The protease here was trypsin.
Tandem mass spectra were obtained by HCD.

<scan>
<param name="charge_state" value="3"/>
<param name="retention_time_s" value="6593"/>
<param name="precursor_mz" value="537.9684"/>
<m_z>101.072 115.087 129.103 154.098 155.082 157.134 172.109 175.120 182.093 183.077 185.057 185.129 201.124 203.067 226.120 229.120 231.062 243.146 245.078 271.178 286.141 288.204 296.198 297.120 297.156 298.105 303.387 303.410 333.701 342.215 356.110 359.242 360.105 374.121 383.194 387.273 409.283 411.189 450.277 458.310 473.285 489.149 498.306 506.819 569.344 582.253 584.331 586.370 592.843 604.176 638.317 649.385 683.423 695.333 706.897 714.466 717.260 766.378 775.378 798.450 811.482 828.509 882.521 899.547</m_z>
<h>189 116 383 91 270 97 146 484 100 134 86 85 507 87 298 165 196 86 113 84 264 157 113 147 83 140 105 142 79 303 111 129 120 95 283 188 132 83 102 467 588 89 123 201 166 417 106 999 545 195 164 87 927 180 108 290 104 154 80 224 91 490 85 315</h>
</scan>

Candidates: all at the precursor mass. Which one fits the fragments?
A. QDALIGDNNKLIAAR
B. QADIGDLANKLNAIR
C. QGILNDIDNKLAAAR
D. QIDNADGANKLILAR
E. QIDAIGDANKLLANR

B: QADIGDLANKLNAIR. A count of matched b and y ions gives 5 for A, 13 for B, 1 for C, 2 for D and 8 for E.

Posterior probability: 0.99
Labelled peaks:
586.370	y5
473.285	y4
592.843	y11++
201.124	int(DI-CO)
828.509	y7
175.120	y1
582.253	b6-H2O
899.547	y8
342.215	y3-NH3
714.466	y6
286.141	int(DIG)
506.819	y9++
101.072	a1
695.333	b7-H2O
569.344	y5-NH3
229.120	int(DI)
288.204	y2
766.378	b8-H2O
297.120	b3-H2O
172.109	a2
298.105	b3-NH3
183.077	b2-NH3
359.242	y3
498.306	y9-NH3++
706.897	y13++
584.331	y11-NH3++
450.277	y8++
182.093	b2-H2O
157.134	int(LA-CO)
811.482	y7-NH3
649.385	y12++
243.146	int(NK)
882.521	y8-NH3
185.129	int(LA)
271.178	y2-NH3
411.189	b4-NH3